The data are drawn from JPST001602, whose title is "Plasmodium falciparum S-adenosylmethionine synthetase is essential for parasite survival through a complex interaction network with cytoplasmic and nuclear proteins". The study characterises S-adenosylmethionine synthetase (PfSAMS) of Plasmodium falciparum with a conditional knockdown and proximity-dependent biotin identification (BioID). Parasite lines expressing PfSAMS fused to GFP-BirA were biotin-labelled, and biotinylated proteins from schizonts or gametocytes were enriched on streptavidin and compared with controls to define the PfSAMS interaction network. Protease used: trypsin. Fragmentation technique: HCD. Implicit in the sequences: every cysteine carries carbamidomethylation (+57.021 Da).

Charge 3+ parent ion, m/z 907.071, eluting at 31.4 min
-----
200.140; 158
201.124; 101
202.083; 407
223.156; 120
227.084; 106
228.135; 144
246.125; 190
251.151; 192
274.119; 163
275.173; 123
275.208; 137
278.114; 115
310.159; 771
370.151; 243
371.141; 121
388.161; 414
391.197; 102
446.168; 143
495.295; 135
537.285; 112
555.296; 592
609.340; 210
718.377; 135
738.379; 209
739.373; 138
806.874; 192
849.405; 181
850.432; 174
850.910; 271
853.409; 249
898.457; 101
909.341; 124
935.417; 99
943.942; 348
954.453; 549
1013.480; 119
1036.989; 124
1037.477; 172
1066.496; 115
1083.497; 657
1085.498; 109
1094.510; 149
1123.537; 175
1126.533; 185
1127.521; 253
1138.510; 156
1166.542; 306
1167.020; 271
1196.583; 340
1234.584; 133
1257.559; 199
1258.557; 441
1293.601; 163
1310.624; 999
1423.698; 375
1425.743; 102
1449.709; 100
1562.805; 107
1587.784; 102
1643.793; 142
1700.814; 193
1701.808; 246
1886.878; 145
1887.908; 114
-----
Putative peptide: NSWGSDWGEGGYINLETDENGYKK (confidence 99%)
Modified residues: none
Theoretical neutral mass: 2718.1834 Da
Share of listed intensity explained: 54%
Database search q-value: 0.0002
Peaks accounted for: 200.140 internal-IN-CO | 202.083 b2 | 228.135 internal-IN | 246.125 internal-SW-CO | 274.119 internal-SW | 275.208 y2 | 278.114 internal-GGY | 370.151 b3-H2O | 388.161 b3 | 391.197 internal-YIN | 446.168 internal-WGSD | 495.295 y4 | 609.340 y5 | 738.379 y6 | 850.910 y15^2+ | 853.409 y7 | 943.942 y17^2+ | 954.453 y8 | 1036.989 y18^2+ | 1083.497 y9 | 1085.498 y19-H2O^2+ | 1196.583 y10 | 1293.601 y11-NH3 | 1310.624 y11 | 1423.698 y12 | 1643.793 y14 | 1700.814 y15 | 1701.808 y15 13C | 1886.878 y17